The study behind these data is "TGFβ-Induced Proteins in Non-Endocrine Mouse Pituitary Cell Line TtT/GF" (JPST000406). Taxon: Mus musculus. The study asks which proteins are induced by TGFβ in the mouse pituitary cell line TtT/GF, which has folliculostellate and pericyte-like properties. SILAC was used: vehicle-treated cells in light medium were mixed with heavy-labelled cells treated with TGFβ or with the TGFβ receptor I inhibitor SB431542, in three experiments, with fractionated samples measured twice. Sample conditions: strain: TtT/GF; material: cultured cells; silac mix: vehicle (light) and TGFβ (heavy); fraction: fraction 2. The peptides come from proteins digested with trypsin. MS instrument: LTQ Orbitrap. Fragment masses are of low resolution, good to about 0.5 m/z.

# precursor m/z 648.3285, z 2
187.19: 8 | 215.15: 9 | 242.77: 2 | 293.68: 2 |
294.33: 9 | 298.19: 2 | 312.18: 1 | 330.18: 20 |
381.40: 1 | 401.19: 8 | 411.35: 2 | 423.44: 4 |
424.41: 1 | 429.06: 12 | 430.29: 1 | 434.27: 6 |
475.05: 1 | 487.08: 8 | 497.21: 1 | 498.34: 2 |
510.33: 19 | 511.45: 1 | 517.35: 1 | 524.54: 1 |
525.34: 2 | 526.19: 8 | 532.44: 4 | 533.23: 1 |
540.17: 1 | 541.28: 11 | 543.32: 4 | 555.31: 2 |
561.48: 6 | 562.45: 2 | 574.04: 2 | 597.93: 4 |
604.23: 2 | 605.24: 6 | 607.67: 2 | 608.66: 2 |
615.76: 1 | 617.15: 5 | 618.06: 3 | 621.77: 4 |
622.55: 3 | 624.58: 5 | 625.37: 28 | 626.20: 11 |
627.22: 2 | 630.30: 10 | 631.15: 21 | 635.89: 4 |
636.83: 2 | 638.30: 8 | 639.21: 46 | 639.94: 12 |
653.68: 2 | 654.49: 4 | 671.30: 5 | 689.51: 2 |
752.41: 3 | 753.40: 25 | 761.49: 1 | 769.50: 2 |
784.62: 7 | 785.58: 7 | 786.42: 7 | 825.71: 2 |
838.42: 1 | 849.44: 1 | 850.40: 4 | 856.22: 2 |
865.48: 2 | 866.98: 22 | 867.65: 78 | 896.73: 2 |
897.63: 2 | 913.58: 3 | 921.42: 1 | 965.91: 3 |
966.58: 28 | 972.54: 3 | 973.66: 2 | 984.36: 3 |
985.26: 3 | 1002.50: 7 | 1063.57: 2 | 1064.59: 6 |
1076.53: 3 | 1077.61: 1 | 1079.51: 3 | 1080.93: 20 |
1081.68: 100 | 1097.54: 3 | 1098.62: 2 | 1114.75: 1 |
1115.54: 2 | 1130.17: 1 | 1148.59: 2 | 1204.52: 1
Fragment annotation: a2 187.19, b2 215.15, y2 294.33, b3 330.18, a4 401.19, y3 423.44, y3 isotope 424.41, y7^2 434.27, y4 510.33, y4 isotope 511.45, b5-18 525.34, y9^2 541.28, b5 543.32, y10^2 597.93, y5 625.37, y5 isotope 626.20, parent-18^2 639.21, b6-17 654.49, b6 671.30, y6 753.40, b7 786.42, y7-17 850.40, y7 867.65, y8 966.58, b9 1002.50, y9-18 1063.57, y9-17 1064.59, y9 1081.68, b10-18 1097.54, b10 1115.54
Peptide call: TLDVNQDSELR[+6.0201]
Confidence: 99%
Chemical formula: C46[13C]6H88N16O22
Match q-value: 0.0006
Protein match: Protein S100-A13 (S100a13, P97352)
Residues: 62-72
Protein's organism: Mus musculus
Observed mass: 1294.642 Da
Stretches of unproven order: none